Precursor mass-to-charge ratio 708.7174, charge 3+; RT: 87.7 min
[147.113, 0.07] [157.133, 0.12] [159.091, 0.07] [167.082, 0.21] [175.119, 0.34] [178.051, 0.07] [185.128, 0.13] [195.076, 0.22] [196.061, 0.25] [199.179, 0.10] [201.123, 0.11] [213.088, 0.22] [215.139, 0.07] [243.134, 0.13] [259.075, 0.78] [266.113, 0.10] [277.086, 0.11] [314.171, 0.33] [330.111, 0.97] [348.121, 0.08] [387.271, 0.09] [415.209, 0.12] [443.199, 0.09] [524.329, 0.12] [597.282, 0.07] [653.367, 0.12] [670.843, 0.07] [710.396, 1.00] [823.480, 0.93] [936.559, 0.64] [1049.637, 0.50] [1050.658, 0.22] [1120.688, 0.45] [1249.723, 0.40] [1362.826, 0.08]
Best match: EM(+15.99)ALETALEALLIGEHLVR (high)
Bonds covered: 13 of 18
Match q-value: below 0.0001
Protein's organism: Dreissena polymorpha
Measured neutral mass: 2123.130 Da
Annotation: 157.13 internal AL-CO; 175.12 y1; 185.13 internal AL; 213.09 b2-CH4SO; 215.14 internal LE-CO; 243.13 internal LE; 259.08 b2-H2O; 277.09 b2; 314.17 internal ALE; 330.11 b3-H2O; 348.12 b3; 387.27 y3; 443.20 b4-H2O; 524.33 y4; 653.37 y5; 710.40 y6; 823.48 y7; 936.56 y8; 1049.64 y9; 1120.69 y10; 1249.72 y11; 1362.83 y12

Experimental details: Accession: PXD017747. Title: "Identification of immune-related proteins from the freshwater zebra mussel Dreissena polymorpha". The sample under study is from Dreissena polymorpha. The sample was digested using trypsin. Spectrometer: Q Exactive HF.